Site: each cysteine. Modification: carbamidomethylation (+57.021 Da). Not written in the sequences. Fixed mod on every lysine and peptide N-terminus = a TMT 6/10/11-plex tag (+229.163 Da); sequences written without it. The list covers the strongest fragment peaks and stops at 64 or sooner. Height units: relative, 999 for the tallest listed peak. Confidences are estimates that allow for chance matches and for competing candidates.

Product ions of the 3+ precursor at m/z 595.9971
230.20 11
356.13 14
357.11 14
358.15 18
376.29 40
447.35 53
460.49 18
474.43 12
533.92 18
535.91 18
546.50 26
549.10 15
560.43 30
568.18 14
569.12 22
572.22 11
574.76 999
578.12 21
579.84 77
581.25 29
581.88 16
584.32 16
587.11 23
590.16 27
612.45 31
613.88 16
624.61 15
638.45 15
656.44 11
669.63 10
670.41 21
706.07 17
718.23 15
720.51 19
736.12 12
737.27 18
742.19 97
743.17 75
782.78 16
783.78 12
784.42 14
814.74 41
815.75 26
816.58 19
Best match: RLEYQM(+15.99)CLAK
Estimated probability: 0.90
Molecular formula: C72[13C]8H134N18[15N]2O21S2
Explained intensity: 12%
Measured neutral mass: 1784.969 Da
Order not shown by the fragments: R1-E3, Y4-C7
Peak identities: 579.84 = y_7(2+); 447.35 = y_2; 376.29 = y_1; 560.43 = y_3; 590.16 = p-H2O(3+); 670.41 = b_8(2+)

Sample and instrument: Sampled organism(s): Homo sapiens. Recorded for this sample: run type: fraction series; strain: Jurkat; material: cells; health: T-cell acute lymphoblastic leukemia cell line; time: 4 hours; tmt channels: vehicle (DMSO) x3, ALV1 1 µM, ALV2 1 µM; fraction: 10. enzyme=trypsin. Fragmentation: CID; instrument: Orbitrap Fusion Lumos. MS2 resolution: low (0.5 m/z tolerance).